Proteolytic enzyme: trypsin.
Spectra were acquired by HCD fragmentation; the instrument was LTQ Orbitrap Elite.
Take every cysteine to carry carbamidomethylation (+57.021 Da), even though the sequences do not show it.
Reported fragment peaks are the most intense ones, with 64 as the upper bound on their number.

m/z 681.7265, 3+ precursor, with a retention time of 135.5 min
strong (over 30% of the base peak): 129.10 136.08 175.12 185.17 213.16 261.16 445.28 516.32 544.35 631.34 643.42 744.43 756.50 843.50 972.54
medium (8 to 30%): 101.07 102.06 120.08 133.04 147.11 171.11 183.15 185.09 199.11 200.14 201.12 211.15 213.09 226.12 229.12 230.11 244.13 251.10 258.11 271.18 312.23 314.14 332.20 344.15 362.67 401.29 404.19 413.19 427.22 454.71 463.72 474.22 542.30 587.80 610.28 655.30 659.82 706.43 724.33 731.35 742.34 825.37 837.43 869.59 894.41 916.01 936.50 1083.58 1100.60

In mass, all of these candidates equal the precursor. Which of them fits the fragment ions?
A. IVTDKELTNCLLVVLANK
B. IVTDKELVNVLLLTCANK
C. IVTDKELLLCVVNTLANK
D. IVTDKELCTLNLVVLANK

Chosen: A (IVTDKELTNCLLVVLANK). Ion matches (b and y): 11 for A, 5 for B, 6 for C and 9 for D.

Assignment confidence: 99%
Identified fragments: {"102.06": "E immonium", "129.10": "y1-H2O", "133.04": "C(cam) immonium", "147.11": "y1", "185.17": "a2", "213.16": "b2", "244.13": "y2-NH3", "261.16": "y2", "312.23": "int LVV", "332.20": "y3", "445.28": "y4", "474.22": "int TDKE", "544.35": "y5", "587.80": "b10++", "643.42": "y6", "756.50": "y7", "869.59": "y8", "916.01": "y16++"}
Likely interfering peptide: TPDLGGNSTTQEVIDDIIR, charge 3, m/z 682.02; its peaks: y1 175.12, b2 199.11, b3 314.14, y3 401.29, b4 427.22, y4 516.32, y5 631.34, b8 742.34, y6 744.43, y7 843.50, y8 972.54, y9 1100.60